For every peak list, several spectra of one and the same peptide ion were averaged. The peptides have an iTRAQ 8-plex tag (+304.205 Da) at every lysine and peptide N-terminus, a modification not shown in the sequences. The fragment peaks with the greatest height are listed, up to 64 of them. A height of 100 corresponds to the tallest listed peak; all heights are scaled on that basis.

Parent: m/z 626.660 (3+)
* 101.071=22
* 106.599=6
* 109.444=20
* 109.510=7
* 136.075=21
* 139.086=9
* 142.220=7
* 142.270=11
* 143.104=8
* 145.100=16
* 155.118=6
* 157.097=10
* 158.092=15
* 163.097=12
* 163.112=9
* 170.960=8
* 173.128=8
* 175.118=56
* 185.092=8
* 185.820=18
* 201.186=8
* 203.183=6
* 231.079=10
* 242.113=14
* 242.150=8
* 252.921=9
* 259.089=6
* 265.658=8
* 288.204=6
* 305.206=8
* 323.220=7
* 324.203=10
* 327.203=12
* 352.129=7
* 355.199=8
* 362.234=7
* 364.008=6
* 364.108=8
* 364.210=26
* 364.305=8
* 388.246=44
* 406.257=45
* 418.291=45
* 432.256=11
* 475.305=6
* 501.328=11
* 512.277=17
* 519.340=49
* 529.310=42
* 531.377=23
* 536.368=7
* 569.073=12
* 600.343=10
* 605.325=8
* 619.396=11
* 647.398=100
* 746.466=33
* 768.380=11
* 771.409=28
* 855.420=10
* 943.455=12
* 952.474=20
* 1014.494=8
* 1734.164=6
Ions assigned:
imm(Y): 136.075
y1-17: 158.092
y1: 175.118
whole tag: 305.206
b1: 418.291
b2: 531.377
y5: 605.325
y6: 768.380
y7: 855.420
y8: 952.474
Rank 1: IIM[+15.9949]TM[+15.9949]PSYTSLER (prob. 99%)
Formula: C74[13C]7H136N19[15N]O26S2
Backbone bonds with an ion: 7 of 12
Order not shown by the fragments: M3-M5, T9-E12

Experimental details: Organism(s): Arabidopsis thaliana. The fragmentation method was HCD.